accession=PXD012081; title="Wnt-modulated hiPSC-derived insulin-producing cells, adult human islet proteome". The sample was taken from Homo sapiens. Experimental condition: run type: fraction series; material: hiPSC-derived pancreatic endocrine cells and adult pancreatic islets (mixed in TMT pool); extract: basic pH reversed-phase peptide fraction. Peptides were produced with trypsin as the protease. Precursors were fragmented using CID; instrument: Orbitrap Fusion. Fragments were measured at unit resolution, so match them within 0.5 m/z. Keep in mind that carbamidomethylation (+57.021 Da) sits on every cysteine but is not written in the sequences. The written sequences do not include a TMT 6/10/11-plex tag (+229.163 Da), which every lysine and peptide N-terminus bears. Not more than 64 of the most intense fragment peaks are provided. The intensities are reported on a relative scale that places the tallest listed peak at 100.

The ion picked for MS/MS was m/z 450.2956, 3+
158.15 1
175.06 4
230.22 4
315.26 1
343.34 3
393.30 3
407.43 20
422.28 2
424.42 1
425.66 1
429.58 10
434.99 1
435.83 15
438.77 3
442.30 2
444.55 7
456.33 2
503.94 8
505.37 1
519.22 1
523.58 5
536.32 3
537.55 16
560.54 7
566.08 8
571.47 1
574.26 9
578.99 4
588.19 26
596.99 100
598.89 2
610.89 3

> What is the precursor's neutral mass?
1347.865 Da, which is the difference m/z − 1.00728 multiplied by 3.

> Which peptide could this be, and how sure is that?
LIKPYTR (confidence 0.98)

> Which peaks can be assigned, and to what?
* 175.06 = y1
* 536.32 = y4
* 503.94 = y6^2
* 343.34 = b1
* 407.43 = b3^2
* 537.55 = b5^2
* 588.19 = b6^2
* 422.28 = y3-NH3
* 578.99 = b6-H2O^2

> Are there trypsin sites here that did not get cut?
None present.

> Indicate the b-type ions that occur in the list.
b1, b3, b5 and b6.